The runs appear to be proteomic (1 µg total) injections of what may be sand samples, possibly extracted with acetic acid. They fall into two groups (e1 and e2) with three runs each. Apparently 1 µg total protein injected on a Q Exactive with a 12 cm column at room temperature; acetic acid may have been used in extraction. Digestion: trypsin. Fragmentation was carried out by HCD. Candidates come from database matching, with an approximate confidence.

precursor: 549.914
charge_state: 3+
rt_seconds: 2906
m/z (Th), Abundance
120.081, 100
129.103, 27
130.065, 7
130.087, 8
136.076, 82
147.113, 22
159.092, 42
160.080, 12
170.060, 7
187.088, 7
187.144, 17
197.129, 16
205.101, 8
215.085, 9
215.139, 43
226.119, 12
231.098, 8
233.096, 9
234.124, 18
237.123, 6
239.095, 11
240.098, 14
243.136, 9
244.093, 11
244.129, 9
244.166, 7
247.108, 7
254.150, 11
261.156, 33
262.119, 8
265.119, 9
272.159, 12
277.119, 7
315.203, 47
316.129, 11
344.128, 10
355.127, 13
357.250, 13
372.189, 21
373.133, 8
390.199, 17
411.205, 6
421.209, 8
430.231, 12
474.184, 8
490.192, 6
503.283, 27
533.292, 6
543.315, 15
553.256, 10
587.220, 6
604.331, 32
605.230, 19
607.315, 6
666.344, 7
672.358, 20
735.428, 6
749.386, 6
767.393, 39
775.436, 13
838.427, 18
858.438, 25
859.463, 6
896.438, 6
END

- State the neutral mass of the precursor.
  The neutral mass is 1646.720 Da, from (m/z − 1.00728) × 3.

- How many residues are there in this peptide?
  13 residues.

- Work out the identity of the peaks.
  y1 (147.113); y2 (261.156); y3 (390.199); y4 (503.283); y5 (604.331); y6 (767.393); y7 (896.438); b2 (233.096); b4 (490.192); b5 (605.230); y1-18 (129.103); y1-17 (130.087); y2-17 (244.129); y3-18 (372.189); y3-17^2 (187.088); y6-18 (749.386); b2-18 (215.085); b3-18 (344.128); b5-18 (587.220); a2 (205.101); int TL-28 (187.144); int TL-18 (197.129); int TL (215.139); int TE (231.098); int YT-28 (237.123); int LE (243.136); int QD (244.093); int YT-18 (247.108); int YT (265.119); int FE (277.119); int EQD-18 (355.127); int EQD (373.133); int TEQD (474.184); imm F (120.081); imm Y (136.076)

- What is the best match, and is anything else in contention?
  MTEQDFEYTLENK, almost certain, 99%